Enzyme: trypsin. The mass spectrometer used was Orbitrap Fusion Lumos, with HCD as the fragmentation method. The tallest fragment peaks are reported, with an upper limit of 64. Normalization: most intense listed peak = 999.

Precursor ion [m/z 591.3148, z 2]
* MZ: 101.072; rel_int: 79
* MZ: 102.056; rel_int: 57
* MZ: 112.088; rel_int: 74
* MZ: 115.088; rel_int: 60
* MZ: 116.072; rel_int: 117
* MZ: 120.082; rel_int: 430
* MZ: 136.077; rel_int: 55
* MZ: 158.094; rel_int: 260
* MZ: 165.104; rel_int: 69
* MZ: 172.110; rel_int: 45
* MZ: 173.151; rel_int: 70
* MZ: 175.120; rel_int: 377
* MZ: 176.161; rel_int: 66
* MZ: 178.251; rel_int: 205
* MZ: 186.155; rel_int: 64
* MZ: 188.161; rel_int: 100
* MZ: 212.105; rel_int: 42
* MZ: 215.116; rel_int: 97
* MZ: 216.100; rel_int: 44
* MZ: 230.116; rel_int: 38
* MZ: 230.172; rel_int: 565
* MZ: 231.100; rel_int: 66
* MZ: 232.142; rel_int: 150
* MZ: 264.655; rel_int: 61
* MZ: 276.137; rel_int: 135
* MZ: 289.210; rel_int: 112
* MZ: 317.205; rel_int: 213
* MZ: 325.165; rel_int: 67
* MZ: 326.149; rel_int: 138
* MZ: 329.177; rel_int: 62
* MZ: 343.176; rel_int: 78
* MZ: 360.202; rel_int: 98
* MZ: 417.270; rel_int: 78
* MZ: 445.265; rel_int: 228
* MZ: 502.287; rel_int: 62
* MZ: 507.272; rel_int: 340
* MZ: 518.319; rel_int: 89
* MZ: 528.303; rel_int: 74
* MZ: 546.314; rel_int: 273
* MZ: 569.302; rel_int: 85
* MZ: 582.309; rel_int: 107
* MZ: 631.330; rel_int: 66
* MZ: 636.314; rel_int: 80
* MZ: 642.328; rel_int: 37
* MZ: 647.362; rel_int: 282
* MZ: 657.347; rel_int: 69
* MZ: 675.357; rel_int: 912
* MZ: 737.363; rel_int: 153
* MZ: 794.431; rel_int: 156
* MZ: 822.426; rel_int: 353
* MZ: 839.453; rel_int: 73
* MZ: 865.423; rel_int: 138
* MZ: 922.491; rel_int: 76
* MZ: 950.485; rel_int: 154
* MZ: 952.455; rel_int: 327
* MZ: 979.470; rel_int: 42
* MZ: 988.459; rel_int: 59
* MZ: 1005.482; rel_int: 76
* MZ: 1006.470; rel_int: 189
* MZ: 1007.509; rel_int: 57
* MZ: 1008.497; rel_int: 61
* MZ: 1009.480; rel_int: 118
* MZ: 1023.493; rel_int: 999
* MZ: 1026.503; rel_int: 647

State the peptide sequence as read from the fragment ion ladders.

With m/z 591.3148 and charge 2+, the precursor has a neutral mass of 1180.615 Da.

y series, reading in from the C-terminus, initial value water plus a proton (19.018):
y1 175.120: +156.102 = R
y2 232.142: +57.022 = G
y3 360.202: +128.060 = Q
y4 507.272: +147.070 = F
y5 636.314: +129.042 = E
y6 737.363: +101.049 = T
y7 865.423: +128.060 = Q
The last y ion falls 316.20 short of MH+, which corresponds to S with the terminal +229.16

b series, N-terminal end first, starting from the mass of a proton (1.007):
b1 317.205: +316.198 = S with the terminal +229.16
b2 445.265: +128.060 = Q
b3 546.314: +101.049 = T
b4 675.357: +129.043 = E
b5 822.426: +147.069 = F
b6 950.485: +128.059 = Q
b7 1007.509: +57.024 = G
Between the last b ion and the whole peptide (MH+ - H2O): 156.10 = R

Peptide matched to the spectrum: [+229.1629]-SQTEFQGR, computed mass 1180.604 Da.

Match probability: 0.99
Identified fragments: y1 = 175.120, y2 = 232.142, y3 = 360.202, y4 = 507.272, y5 = 636.314, y6 = 737.363, y7 = 865.423, b1 = 317.205, b2 = 445.265, b3 = 546.314, b4 = 675.357, b5 = 822.426, b6 = 950.485, b7 = 1007.509, y1-NH3 = 158.094, y2-NH3 = 215.116, y3-NH3 = 343.176, b3-H2O = 528.303, b4-H2O = 657.347, a1 = 289.210, a2 = 417.270, a3 = 518.319, a4 = 647.362, a5 = 794.431, a6 = 922.491, parent-H2O^2 = 582.309, internal QT-H2O = 212.105, internal QT = 230.116, internal TE = 231.100, internal FQ = 276.137, imm(Q) = 101.072, imm(E) = 102.056, imm(R-NH3) = 112.088, imm(F) = 120.082, intact tag = 230.172